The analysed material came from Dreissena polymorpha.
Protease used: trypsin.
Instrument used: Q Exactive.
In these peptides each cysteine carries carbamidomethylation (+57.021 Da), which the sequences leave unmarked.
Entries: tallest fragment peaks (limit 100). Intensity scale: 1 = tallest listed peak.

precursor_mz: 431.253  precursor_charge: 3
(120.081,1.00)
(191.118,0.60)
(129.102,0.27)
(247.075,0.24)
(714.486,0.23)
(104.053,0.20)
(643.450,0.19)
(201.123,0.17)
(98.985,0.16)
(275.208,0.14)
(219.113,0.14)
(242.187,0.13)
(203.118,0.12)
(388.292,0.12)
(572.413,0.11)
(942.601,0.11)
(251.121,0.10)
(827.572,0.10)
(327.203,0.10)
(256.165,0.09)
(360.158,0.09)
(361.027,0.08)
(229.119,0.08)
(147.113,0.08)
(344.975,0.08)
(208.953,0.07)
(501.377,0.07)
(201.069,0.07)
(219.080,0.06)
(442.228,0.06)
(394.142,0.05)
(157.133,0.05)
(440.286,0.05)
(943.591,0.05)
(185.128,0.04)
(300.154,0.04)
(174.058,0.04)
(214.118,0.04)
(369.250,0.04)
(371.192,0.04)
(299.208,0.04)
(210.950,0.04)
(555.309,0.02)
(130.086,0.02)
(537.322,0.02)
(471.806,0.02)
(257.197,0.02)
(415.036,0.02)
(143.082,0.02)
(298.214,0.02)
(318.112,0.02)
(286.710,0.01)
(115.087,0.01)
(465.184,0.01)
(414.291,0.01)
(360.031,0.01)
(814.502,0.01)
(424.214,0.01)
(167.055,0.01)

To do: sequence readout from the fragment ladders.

A neutral mass of 1290.737 Da follows from the precursor at m/z 431.253 with charge 3+.

y series from the C-terminal end, starting value H2O + H+ (19.018):
y1 147.113: +128.095 = K
y2 275.208: +128.095 = K
y3 388.292: +113.084 = L/I
y4 501.377: +113.085 = L/I
y5 572.413: +71.036 = A
y6 643.450: +71.037 = A
y7 714.486: +71.036 = A
y8 827.572: +113.086 = L/I
y9 942.601: +115.029 = D
From the last y ion to the intact peptide (MH+): 349.14 = a mass that would fit W + Y

Start at 1.007 (a proton) and follow the b series from the N-terminus:
b2 219.113: +218.106 = a mass that would fit A + F
b4 465.184: +246.071 = a mass that would fit D + M

Across the two ladders, b 219.113 to the complement of y 942.601: 131.04 = M

Together the steps give <gap 218.106>MDLAAALLKK, with each open stretch written as its mass. L stands for leucine or isoleucine, which have the same mass.

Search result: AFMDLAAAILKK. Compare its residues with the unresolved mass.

- AF: calculated 218.106, observed 218.106
Total: 1290.737 Da calculated, 1290.737 Da from the precursor.

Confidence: very strong, 99%
Explained peaks:
- 104.053: imm M
- 115.087: int(AA-CO)
- 120.081: imm F
- 129.102: y1-H2O
- 130.086: y1-NH3
- 143.082: int(AA)
- 147.113: y1
- 157.133: int(LA-CO)
- 185.128: int(LA)
- 191.118: a2
- 201.123: int(DL-CO)
- 214.118: int(AAA)
- 219.080: int(MD-CO)
- 219.113: b2
- 229.119: int(DL)
- 242.187: int(LK)
- 247.075: int(MD)
- 256.165: int(LAA)
- 257.197: y2-H2O
- 275.208: y2
- 286.710: y5(2+)
- 298.214: int(AIL)
- 300.154: int(DLA)
- 327.203: int(LAAA)
- 360.158: int(MDL)
- 369.250: int(AAIL)
- 371.192: int(DLAA)
- 388.292: y3
- 394.142: int(FMD)
- 414.291: y8(2+)
- 465.184: b4
- 471.806: y9(2+)
- 501.377: y4
- 537.322: y10(2+)
- 572.413: y5
- 643.450: y6
- 714.486: y7
- 827.572: y8
- 942.601: y9